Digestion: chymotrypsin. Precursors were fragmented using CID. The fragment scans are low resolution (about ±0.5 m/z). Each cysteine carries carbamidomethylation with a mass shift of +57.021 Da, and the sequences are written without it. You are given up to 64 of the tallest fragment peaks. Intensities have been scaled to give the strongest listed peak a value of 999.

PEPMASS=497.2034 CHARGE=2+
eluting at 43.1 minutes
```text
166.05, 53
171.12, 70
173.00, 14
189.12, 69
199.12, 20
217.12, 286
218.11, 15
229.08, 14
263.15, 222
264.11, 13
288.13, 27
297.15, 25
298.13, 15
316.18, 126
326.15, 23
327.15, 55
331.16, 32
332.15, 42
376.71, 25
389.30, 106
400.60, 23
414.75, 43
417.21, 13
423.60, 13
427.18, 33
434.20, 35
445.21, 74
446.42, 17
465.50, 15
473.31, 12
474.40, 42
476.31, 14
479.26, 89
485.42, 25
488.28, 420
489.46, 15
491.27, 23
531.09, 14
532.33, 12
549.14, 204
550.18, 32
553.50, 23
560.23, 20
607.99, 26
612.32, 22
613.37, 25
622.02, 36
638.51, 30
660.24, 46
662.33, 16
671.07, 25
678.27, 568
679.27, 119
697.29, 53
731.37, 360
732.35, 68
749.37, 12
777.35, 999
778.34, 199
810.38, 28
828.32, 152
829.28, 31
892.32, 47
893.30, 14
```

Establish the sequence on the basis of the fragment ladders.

Precursor (2+) at m/z 497.2034: neutral mass 992.392 Da.

y ladder from the C-terminus, baseline water + proton = 19.018:
y1 166.05: +147.03 = F
y2 297.15: +131.10 = M
y3 434.20: +137.05 = H
y4 549.14: +114.94 = D
y5 678.27: +129.13 = E
y6 777.35: +99.08 = V
y7 892.32: +114.97 = D
What remains between the final y ion and the whole peptide (MH+)? 101.08 = T

Beginning at a proton (1.007), read the b ions from the N-terminus:
b2 217.12: +216.11 = a gap that may be D + T, or E + S (this step gives no order)
b3 316.18: +99.06 = V
b4 445.21: +129.03 = E
b5 560.23: +115.02 = D
b6 697.29: +137.06 = H
b7 828.32: +131.03 = M
Difference between MH+ less water and the last b ion: 147.07 = F

Matched peptide: TDVEDHMF. Calculated mass: 992.391 Da.

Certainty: almost certain
Matched peaks: 166.05 is y1 | 189.12 is a2 | 217.12 is b2 | 288.13 is a3 | 297.15 is y2 | 316.18 is b3 | 389.30 is y6++ | 427.18 is b4-H2O | 434.20 is y3 | 445.21 is b4 | 488.28 is precursor-H2O++ | 549.14 is y4 | 550.18 is y4 13C | 560.23 is b5 | 660.24 is y5-H2O | 678.27 is y5 | 697.29 is b6 | 777.35 is y6 | 778.34 is y6 13C | 810.38 is b7-H2O | 828.32 is b7 | 829.28 is b7 13C | 892.32 is y7 | 893.30 is y7 13C